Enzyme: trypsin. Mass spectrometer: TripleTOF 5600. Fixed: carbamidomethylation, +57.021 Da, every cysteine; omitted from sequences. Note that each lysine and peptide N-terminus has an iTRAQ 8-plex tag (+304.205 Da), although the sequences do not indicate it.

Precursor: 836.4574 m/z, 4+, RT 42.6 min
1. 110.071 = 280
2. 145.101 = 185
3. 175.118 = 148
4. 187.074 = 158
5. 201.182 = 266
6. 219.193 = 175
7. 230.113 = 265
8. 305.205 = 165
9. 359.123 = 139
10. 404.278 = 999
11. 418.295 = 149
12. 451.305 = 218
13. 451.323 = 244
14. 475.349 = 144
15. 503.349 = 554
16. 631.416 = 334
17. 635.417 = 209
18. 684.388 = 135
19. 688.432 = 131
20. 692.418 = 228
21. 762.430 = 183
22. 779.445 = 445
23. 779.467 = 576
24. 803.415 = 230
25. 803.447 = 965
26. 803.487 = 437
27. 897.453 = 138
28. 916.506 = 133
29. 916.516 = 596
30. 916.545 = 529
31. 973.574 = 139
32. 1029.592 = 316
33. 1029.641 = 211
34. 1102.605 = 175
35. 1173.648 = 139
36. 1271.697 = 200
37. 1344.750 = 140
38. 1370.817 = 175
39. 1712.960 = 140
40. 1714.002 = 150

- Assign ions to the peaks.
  {"y(1) +K": 451.32, "y(4) +GPS": 692.42, "y(5) +S": 779.47, "y(6) +H": 916.52, "y(7) +L": 1029.59, "y(10) +VEI": 1370.82, "y(13) +TQI": 1712.96, "b(1) +V": 404.28, "b(2) +V": 503.35, "b(3) +Q": 631.42, "b(4) +G": 688.43, "b(5) +D": 803.45, "b(6) +I": 916.55, "b(7) +G": 973.57, "b(8) +E": 1102.61, "b(9) +A": 1173.65, "y(5)-NH3": 762.43, "a(2)": 475.35, "GE internal": 187.07, "TQ internal": 230.11, "NED internal": 359.12, "imm. H": 110.07}

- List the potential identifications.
  VVQGDIGEANEDVTQIVEILHSGPSK (0.99)

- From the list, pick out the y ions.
  y1, y4, y5, y6, y7, y10 and y13.

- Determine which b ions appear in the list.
  b1, b2, b3, b4, b5, b6, b7, b8 and b9.